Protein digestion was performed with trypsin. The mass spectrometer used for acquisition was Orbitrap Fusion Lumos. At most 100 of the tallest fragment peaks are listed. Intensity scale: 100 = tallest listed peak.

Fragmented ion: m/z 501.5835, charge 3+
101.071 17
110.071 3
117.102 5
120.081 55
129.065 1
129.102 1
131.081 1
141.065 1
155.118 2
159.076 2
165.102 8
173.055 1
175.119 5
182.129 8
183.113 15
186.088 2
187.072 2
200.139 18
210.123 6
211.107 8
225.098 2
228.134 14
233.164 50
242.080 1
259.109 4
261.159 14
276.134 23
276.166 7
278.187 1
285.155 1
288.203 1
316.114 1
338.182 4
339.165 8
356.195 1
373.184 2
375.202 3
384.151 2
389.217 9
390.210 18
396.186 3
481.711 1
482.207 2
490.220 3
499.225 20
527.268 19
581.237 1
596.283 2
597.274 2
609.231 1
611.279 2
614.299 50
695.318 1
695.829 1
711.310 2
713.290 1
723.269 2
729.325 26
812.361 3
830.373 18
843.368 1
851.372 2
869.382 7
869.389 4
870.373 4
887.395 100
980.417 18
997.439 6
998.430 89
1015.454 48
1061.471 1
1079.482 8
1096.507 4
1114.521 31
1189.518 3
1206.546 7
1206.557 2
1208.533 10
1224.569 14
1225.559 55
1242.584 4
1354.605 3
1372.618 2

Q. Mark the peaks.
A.
- 175.119: y1 +R
- 276.166: y2 +T
- 390.210: y3 +N
- 527.268: y4 +H
- 614.299: y5 +S
- 729.325: y6 +D
- 830.373: y7 +T
- 887.395: y8 +G
- 1015.454: y9 +Q
- 1114.521: y10 +V
- 1242.584: y11 +Q
- 261.159: b2 +LF
- 389.217: b3 +Q
- 373.184: y3-NH3
- 596.283: y5-H2O
- 597.274: y5-NH3
- 711.310: y6-H2O
- 812.361: y7-H2O
- 869.389: y8-H2O
- 870.373: y8-NH3
- 997.439: y9-H2O
- 998.430: y9-NH3
- 499.225: y9-H2O^2+
- 1224.569: y11-H2O
- 1225.559: y11-NH3
- 1372.618: y12-NH3
- 1096.507: b10-NH3
- 233.164: a2
- 131.081: GT-CO internal
- 141.065: GT-H2O internal
- 159.076: GT internal
- 186.088: QG internal
- 200.139: QV-CO internal
- 225.098: SH internal
- 228.134: QV internal
- 276.134: FQ internal
- 285.155: VQG internal
- 356.195: QVQ internal
- 375.202: FQV internal
- 101.071: imm Q
- 110.071: imm H
- 120.081: imm F

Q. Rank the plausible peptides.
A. LFQVQGTDSHNTR
Estimated confidence: 0.99
Other candidates: n/a

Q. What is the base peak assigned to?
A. The peak at m/z 887.395 is y8: the last 8 residues (GTDSHNTR), charge 1+.

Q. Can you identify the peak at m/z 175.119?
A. The ion observed at m/z 175.119 is y1. It represents the last residue (R), charge 1+.

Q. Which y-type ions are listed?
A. y1, y2, y3, y4, y5, y6, y7, y8, y9, y10 and y11.

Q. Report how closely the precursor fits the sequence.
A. Since the calculated m/z is 501.5831, the error works out to +0.9 ppm.